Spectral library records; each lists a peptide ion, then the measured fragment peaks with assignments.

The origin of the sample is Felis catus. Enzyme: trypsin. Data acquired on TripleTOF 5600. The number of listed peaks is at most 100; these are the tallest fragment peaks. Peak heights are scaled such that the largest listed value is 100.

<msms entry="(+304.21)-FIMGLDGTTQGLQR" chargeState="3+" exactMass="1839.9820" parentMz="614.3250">
<mz>104.054 110.072 130.066 136.076 139.087 141.094 143.101 143.109 143.119 145.100 145.111 147.109 149.118 157.098 158.095 159.092 171.077 171.111 171.150 175.120 185.092 201.182 203.183 205.191 219.194 221.131 221.195 223.202 227.102 230.113 244.090 257.091 259.091 269.124 286.148 287.140 288.203 303.178 304.225 305.209 347.168 359.204 376.246 404.279 412.113 418.293 424.284 451.301 451.323 452.277 473.278 475.314 488.283 489.294 501.308 501.335 507.305 532.331 532.349 533.331 533.355 537.376 544.317 544.344 562.343 565.345 565.367 584.318 601.336 606.369 617.368 617.383 617.400 630.335 630.357 696.415 702.357 702.393 719.468 720.430 753.419 753.446 754.404 759.393 828.296 831.452 842.458 846.397 846.419 846.453 860.446 860.468 957.470 975.480 975.506 981.527 993.467 993.515 1014.367 1145.564</mz>
<intensity>9.0 5.7 22.6 30.0 7.5 11.6 11.9 8.8 11.9 15.7 6.5 9.5 8.8 5.2 11.3 23.6 4.9 5.9 5.6 51.0 6.5 19.5 10.0 8.6 10.1 8.5 4.9 5.7 7.8 5.3 5.1 5.9 7.5 8.5 11.2 5.9 11.6 9.6 8.3 24.9 8.1 8.1 40.1 13.4 14.2 26.8 21.5 5.0 6.5 100.0 26.2 17.4 5.2 5.1 6.7 7.8 7.8 7.7 6.7 10.2 7.8 6.7 5.6 8.0 14.2 28.3 52.0 7.2 19.3 7.0 9.4 14.2 9.4 6.2 6.2 11.5 10.5 27.2 4.9 5.1 18.0 10.8 5.7 7.2 6.2 7.3 7.4 5.1 20.3 5.8 15.5 10.3 7.8 17.7 8.8 5.4 7.3 7.8 5.9 7.9</intensity>
<annotation>"imm M" "" "" "" "" "" "" "" "" "" "" "" "" "" "y1-NH3+" "" "" "" "" "y1+" "" "" "" "" "" "" "" "" "" "" "" "" "" "" "y2-NH3+" "" "" "y2+" "" "" "" "" "" "" "" "" "a1+" "" "" "b1+" "y4+" "" "" "" "" "" "" "" "" "" "" "a2+" "" "" "" "" "b2+" "y5-NH3+" "y5+" "" "" "" "" "" "" "b3+" "" "y6+" "" "" "b4+" "" "" "" "" "" "y8-H2O+" "" "" "" "" "y8+" "y9-H2O+" "y9+" "" "b6+" "" "" "" ""</annotation>
</msms>
Estimated probability: 90%